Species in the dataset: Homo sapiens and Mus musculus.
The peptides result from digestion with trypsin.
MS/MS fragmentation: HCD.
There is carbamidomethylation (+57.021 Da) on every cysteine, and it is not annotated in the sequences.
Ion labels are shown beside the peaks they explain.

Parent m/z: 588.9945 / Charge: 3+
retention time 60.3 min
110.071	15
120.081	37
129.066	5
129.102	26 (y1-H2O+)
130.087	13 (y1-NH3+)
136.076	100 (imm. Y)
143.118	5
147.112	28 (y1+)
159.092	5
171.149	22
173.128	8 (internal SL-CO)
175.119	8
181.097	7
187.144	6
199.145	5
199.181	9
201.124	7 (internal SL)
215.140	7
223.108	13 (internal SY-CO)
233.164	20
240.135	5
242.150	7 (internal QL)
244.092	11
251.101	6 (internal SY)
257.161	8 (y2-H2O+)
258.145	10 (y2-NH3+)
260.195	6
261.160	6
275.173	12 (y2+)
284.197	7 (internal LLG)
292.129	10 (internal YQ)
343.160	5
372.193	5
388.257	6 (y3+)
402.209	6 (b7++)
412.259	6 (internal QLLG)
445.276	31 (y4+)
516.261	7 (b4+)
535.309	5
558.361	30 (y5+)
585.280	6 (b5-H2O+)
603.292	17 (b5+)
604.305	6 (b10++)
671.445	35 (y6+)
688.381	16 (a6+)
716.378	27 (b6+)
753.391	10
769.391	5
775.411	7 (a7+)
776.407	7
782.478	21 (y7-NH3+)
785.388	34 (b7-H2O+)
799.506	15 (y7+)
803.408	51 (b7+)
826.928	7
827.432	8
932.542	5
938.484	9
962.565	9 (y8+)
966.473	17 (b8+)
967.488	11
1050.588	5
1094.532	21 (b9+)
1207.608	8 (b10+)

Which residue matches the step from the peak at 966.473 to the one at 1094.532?
The match is glutamine (Q): gap 128.059, residue mass 128.059.

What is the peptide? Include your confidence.
MRVESLSYQLLGLQK
Confidence: 0.99

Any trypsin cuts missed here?
Missed cleavages: 1; C-terminal to R2.

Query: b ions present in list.
b4, b5, b6, b7, b8, b9 and b10.

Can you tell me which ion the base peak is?
m/z 136.076 is due to imm. Y, that is, the immonium ion of tyrosine.